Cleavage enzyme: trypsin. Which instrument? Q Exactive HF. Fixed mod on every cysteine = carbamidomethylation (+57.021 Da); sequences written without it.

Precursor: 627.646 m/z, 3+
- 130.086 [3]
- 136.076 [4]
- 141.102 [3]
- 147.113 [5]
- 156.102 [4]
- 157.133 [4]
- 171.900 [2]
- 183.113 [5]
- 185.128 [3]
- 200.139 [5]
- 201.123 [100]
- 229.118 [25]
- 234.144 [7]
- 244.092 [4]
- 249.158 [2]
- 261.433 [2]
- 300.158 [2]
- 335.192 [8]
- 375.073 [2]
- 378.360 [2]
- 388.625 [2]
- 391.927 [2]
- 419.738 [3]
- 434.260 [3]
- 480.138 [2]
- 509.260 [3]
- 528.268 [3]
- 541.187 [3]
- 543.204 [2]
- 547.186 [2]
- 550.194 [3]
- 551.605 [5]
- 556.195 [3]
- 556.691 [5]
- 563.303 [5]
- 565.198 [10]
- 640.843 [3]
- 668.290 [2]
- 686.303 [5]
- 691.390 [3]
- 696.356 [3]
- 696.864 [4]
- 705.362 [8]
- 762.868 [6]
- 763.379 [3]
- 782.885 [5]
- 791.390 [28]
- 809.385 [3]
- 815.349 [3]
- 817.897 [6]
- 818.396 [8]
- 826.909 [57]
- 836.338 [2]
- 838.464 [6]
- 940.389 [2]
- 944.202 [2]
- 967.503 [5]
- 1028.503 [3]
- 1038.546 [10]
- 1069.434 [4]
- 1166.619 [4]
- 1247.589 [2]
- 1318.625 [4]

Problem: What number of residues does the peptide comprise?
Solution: Length: 17 residues.

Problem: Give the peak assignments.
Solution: 130.086 (y1-NH3); 147.113 (y1); 157.133 (int IA-CO); 185.128 (int IA); 200.139 (int KA); 201.123 (a2); 229.118 (b2); 234.144 (y2); 244.092 (int EN); 300.158 (b3); 335.192 (y3); 419.738 (y7++); 434.260 (y4); 551.605 (y15+++); 563.303 (y5); 640.843 (y11++); 691.390 (y6); 696.356 (y12-H2O++); 696.864 (y12-H2O++ isotope); 705.362 (y12++); 782.885 (y14-NH3++); 791.390 (y14++); 817.897 (y15-H2O++); 818.396 (y15-NH3++); 826.909 (y15++); 838.464 (y7); 967.503 (y8); 1038.546 (y9); 1318.625 (b12)

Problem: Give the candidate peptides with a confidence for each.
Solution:
1. DIAGDENKAEFKEVTSK: confident